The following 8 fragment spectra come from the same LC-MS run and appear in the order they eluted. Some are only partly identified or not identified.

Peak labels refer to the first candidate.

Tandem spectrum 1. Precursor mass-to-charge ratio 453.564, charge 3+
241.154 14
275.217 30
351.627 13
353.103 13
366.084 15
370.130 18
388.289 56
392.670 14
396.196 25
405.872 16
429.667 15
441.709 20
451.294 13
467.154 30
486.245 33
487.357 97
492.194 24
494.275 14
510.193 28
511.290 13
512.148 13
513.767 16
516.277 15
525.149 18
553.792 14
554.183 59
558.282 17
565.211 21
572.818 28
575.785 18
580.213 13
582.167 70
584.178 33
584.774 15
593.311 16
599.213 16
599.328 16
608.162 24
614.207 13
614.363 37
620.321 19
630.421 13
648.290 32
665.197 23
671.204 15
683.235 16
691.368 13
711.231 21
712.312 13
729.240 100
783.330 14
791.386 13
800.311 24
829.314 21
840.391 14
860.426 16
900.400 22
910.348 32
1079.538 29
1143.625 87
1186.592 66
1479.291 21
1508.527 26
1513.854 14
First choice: unassigned

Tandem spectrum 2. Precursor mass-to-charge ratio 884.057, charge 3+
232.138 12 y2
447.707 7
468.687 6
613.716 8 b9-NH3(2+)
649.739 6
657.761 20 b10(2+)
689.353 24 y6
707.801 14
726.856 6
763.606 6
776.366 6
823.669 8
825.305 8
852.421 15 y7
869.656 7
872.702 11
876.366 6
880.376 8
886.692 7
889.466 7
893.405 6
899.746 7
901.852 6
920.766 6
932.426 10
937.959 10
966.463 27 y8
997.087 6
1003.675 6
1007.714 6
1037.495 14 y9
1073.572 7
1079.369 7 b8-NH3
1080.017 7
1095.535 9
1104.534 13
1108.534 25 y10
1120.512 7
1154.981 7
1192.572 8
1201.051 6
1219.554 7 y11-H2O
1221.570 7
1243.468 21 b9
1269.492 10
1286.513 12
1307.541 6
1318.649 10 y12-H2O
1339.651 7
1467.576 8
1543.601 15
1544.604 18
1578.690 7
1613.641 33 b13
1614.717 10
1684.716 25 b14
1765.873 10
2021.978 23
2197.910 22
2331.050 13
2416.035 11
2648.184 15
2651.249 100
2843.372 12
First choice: QM[Dioxidation]REM[Oxidation]EENFAVEAANYQDTIGR
Chance of being right: 0.35

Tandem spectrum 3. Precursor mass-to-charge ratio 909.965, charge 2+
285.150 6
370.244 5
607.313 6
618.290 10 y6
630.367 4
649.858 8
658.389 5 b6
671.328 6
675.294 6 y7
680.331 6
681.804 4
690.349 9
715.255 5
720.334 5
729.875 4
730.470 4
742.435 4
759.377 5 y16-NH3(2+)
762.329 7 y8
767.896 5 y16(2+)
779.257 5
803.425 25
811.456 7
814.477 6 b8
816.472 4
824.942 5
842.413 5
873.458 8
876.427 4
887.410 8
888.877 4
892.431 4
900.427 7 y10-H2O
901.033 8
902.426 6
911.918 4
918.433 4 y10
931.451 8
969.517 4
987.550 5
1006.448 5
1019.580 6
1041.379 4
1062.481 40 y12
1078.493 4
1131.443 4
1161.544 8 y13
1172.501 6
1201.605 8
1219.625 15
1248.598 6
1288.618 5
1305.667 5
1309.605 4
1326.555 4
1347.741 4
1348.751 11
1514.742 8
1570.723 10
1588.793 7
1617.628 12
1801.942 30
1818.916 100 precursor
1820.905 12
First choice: AK[Formyl]GILFVGSGVSGGEEGAR
Chance of being right: 0.25
Alternative assignments: [Formyl]-AKGILFVGSGVSGGEEGAR, 0.05
Positional isomers that this scan does not fully resolve.

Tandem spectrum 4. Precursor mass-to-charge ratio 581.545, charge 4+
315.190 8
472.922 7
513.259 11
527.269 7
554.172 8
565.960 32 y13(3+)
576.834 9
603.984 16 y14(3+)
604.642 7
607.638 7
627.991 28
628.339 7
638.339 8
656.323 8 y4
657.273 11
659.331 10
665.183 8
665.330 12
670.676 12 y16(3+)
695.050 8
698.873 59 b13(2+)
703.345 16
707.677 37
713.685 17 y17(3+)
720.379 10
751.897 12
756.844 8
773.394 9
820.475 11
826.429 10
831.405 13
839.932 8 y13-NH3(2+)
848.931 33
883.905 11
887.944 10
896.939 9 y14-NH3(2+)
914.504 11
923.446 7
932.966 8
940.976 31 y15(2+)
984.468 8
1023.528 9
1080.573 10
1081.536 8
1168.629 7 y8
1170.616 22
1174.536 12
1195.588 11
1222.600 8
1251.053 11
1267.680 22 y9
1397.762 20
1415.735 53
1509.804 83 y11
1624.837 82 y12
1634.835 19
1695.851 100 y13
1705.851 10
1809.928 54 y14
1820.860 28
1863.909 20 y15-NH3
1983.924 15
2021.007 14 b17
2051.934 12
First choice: ALEEANADLEVKIRDW[Trp->Kynurenin]YQR
Chance of being right: 0.80

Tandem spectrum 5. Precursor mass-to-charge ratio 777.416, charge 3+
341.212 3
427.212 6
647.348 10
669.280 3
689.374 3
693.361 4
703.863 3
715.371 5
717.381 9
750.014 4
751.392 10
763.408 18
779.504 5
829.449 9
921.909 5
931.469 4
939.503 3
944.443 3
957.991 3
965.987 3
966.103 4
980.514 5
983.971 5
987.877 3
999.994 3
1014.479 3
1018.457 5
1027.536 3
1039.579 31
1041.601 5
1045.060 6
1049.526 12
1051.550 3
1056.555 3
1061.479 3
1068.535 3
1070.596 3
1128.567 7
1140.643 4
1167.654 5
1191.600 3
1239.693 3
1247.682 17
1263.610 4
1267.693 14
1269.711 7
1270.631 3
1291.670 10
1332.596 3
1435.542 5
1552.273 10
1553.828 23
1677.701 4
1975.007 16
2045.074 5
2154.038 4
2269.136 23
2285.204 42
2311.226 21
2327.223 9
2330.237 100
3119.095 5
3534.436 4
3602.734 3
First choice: not identified

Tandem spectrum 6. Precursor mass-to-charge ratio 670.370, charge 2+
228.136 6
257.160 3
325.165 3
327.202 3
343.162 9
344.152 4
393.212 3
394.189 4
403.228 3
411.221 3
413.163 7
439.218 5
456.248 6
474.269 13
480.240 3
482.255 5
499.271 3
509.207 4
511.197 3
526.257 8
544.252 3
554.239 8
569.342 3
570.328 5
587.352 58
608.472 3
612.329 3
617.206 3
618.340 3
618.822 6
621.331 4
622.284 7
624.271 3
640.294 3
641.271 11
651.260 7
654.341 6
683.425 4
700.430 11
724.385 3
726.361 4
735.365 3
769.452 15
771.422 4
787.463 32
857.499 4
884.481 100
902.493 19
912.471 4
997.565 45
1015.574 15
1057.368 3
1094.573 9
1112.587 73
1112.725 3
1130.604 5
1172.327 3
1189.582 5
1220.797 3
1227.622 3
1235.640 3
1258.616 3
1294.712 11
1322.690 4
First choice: unassigned

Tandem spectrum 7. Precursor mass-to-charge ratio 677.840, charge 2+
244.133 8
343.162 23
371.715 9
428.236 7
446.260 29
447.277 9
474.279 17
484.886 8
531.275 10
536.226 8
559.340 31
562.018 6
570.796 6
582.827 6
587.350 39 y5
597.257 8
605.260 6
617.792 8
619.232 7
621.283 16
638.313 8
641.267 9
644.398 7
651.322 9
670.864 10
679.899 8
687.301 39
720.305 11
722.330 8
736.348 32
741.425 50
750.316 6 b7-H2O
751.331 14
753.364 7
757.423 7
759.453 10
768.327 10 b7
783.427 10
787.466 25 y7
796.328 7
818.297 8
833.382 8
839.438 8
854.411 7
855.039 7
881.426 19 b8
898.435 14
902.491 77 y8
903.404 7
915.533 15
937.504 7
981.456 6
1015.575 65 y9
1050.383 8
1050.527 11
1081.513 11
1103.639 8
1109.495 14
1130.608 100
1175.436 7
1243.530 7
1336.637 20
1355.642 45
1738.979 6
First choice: SLDLDSIIAEVR, carrying an aluminium ion in place of three protons (+23.958 Da) at an undetermined site
Chance of being right: 0.90
Protein: Keratin, type II cytoskeletal 3 (KRT3, P12035)

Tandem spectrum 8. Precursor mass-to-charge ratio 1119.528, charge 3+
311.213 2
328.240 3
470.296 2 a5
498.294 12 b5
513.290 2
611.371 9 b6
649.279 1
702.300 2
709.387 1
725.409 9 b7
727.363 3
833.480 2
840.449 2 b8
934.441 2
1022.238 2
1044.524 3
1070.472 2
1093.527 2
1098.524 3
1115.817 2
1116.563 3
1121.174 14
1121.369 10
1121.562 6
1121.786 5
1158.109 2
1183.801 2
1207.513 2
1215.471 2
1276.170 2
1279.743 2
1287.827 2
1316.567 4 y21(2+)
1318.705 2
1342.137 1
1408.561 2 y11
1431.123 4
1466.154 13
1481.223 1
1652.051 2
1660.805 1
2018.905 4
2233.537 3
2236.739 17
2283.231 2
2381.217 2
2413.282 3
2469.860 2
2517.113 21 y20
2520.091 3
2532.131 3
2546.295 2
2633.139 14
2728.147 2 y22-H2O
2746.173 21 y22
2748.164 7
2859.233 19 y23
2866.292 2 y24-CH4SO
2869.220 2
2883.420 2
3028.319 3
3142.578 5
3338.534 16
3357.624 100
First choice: VDIVAINDPFIDLNYM[Oxidation]VYM[Dioxidation]FQYDSTHGK
Chance of being right: 0.30

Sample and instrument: The sample originates from Homo sapiens. Conditions of this sample: material: esophageal biopsy. Proteolysis was carried out with trypsin. Mass spectrometer used: timsTOF Pro 2.